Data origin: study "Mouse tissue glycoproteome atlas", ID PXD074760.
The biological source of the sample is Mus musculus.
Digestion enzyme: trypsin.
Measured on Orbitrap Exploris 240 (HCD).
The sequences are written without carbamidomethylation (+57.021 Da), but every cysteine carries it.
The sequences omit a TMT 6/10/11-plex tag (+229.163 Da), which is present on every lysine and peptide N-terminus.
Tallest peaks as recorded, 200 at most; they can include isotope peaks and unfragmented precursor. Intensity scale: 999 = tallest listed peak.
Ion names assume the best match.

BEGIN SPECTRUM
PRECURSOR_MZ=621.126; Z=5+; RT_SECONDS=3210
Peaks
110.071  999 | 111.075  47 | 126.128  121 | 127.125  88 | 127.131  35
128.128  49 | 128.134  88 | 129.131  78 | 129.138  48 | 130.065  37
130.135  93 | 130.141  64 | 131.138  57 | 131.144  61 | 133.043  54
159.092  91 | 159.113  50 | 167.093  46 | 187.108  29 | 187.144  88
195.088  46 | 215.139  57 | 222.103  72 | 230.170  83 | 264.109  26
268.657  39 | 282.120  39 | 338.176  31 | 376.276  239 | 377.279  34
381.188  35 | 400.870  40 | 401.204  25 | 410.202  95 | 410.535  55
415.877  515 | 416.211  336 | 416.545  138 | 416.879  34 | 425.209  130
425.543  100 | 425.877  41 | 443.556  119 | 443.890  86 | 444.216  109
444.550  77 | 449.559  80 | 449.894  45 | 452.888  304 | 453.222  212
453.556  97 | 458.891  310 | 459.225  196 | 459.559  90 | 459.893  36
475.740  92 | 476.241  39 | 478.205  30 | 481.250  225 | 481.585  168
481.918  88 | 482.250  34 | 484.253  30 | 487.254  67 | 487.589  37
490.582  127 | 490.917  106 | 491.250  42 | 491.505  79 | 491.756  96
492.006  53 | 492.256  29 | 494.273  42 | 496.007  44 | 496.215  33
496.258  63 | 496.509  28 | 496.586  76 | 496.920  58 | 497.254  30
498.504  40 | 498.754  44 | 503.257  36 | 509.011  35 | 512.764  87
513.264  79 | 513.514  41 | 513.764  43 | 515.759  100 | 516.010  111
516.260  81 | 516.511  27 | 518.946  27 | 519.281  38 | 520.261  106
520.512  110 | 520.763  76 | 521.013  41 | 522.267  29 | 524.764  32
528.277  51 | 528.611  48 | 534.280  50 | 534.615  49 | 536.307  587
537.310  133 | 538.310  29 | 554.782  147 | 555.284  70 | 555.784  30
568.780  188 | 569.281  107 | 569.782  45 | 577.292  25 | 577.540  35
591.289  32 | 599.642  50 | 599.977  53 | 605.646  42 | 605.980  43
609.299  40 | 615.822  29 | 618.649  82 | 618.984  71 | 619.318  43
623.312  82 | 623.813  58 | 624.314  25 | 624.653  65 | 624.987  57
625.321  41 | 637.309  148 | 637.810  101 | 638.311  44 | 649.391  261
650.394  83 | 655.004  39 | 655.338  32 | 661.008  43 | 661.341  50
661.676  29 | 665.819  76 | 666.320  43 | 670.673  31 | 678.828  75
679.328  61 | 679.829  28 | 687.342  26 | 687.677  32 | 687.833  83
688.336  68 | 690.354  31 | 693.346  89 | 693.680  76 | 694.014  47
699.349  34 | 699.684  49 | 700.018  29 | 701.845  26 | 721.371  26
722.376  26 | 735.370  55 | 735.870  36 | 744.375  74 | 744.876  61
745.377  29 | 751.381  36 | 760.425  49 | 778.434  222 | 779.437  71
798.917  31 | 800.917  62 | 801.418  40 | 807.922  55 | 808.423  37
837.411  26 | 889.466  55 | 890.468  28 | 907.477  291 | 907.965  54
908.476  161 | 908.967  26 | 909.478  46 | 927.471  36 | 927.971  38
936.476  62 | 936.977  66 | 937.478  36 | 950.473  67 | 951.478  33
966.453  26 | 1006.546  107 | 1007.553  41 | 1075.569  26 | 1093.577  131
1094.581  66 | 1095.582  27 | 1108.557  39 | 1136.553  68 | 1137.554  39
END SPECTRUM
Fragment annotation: y1+ +K at 376.276 | y2+ +C at 536.307 | y2++ at 268.657 | y3+ +L at 649.391 | y4+ +E at 778.434 | y5+ +E at 907.477 | y6+ +V at 1006.546 | y7+ +S at 1093.577 | y8++ +H at 615.822 | y10++ +DG at 701.845 | y11++ +V at 751.381 | y12++ +I at 807.922 | b3++ +RCE at 338.176 | b6+ +AFG at 950.473 | b6++ at 475.740 | b7+ +W at 1136.553 | b7++ at 568.780 | b8++ +H at 637.309 | b8+++ at 425.209 | b9++ +T at 687.833 | b9+++ at 458.891 | b10++ +I at 744.375 | b10+++ at 496.586 | b11++ +I at 800.917 | b11+++ at 534.280 | b13++ +VD at 907.965 | b13+++ at 605.646 | b14++ +G at 936.476 | b14+++ at 624.653 | b16+++ +HS at 699.349 | y2-NH3+ at 519.281 | y4-H2O+ at 760.425 | y5-H2O+ at 889.466 | y7-H2O+ at 1075.569 | y12-H2O++ at 798.917 | b9-H2O++ at 678.828 | b10-H2O++ at 735.370 | b14-H2O++ at 927.471 | a7+ at 1108.557 | SV-CO internal at 159.113 | GH-CO internal at 167.093 | SV internal at 187.108 | TI-CO internal at 187.144 | GH internal at 195.088 | TI internal at 215.139 | GHS-H2O internal at 264.109 | GHS internal at 282.120 | GHSV internal at 381.188 | H immonium at 110.071 | C(cam) immonium at 133.043 | W immonium at 159.092 | whole tag at 230.170 | reporter ion at 126.128 | reporter ion at 127.125 | reporter ion at 127.131 | reporter ion at 128.128 | reporter ion at 128.134 | reporter ion at 129.131 | reporter ion at 129.138 | reporter ion at 130.135 | reporter ion at 130.141 | reporter ion at 131.138 | reporter ion at 131.144 | H immonium isotope at 111.075 | y1+ isotope at 377.279 | b8+++ isotope at 425.543 | b8+++ 2nd isotope at 425.877 | b9+++ isotope at 459.225 | b9+++ 2nd isotope at 459.559 | b9+++ 3rd isotope at 459.893 | b6++ isotope at 476.241 | b10+++ isotope at 496.920 | b10+++ 2nd isotope at 497.254 | b11+++ isotope at 534.615 | y2+ isotope at 537.310 | y2+ 2nd isotope at 538.310 | b7++ isotope at 569.281 | b7++ 2nd isotope at 569.782 | b13+++ isotope at 605.980 | b14+++ isotope at 624.987 | b14+++ 2nd isotope at 625.321 | b8++ isotope at 637.810 | b8++ 2nd isotope at 638.311 | y3+ isotope at 650.394 | b9-H2O++ isotope at 679.328 | b9-H2O++ 2nd isotope at 679.829 | b9++ isotope at 688.336 | b16+++ isotope at 699.684 | b16+++ 2nd isotope at 700.018 | b10-H2O++ isotope at 735.870 | b10++ isotope at 744.876 | b10++ 2nd isotope at 745.377 | y4+ isotope at 779.437 | b11++ isotope at 801.418 | y12++ isotope at 808.423 | y5-H2O+ isotope at 890.468 | y5+ isotope at 908.476 | y5+ 2nd isotope at 909.478 | b14-H2O++ isotope at 927.971 | b14++ isotope at 936.977 | b14++ 2nd isotope at 937.478 | b6+ isotope at 951.478 | y6+ isotope at 1007.553 | y7+ isotope at 1094.581 | y7+ 2nd isotope at 1095.582 | b7+ isotope at 1137.554
Proposed peptide: RCEAFGWHTIIVDGHSVEELCK
ID confidence: 99%
PTMs: only the fixed ones | Chemical formula: C131[13C]8H215N35[15N]2O39S2 | Theoretical neutral mass: 3100.5628 Da | Explained intensity: 57% | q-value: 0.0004 | Source protein: Transketolase (Tkt, P40142) | Position in protein: 205-226 | Protein's organism: Mus musculus | Precursor neutral mass: 3100.594 Da